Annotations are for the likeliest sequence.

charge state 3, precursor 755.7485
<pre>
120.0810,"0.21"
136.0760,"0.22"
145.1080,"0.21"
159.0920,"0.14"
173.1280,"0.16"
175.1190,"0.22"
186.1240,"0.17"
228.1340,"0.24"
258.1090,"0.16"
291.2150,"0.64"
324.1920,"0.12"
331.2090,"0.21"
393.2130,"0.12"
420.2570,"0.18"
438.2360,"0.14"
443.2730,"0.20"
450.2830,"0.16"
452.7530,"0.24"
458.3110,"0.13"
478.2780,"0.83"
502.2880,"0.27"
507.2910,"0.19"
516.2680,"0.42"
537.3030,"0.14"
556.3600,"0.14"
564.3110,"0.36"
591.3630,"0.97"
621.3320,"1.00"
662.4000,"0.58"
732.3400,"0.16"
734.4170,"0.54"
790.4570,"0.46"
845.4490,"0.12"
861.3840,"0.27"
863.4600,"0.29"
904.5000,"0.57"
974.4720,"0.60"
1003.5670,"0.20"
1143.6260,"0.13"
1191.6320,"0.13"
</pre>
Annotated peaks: y5+ (621.3320) | b4+ (591.3630) | b3+ (478.2780) | y1+ (291.2150) | b5+ (662.4000) | b7+ (904.5000) | y6+ (734.4170) | b6+ (790.4570) | y4+ (564.3110) | y7+ (863.4600) | internal LGG (228.1340) | tag ion (145.1080) | b2+ (331.2090) | imm. F (120.0810) | b8+ (1003.5670) | y3+ (507.2910) | y2+ (420.2570) | a3+ (450.2830) | internal QE (258.1090) | b10-H2O+ (1143.6260) | y10+ (1191.6320) | y7-H2O+ (845.4490)
Interpretation: (itraq4)-SVFIAQNVASLQELGGSEK(itraq4) (very high)
Modified residues: an iTRAQ 4-plex tag on the N-terminus and an iTRAQ 4-plex tag on K19 | Formula: C94[13C]6H165N25[15N]2O32 | Precursor mass error: -0.8 ppm | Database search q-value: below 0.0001 | Taxon: Mus musculus

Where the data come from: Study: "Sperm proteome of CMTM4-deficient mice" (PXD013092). Sample source (organism): Mus musculus. Proteolytic enzyme: trypsin. Spectrometer: Q Exactive.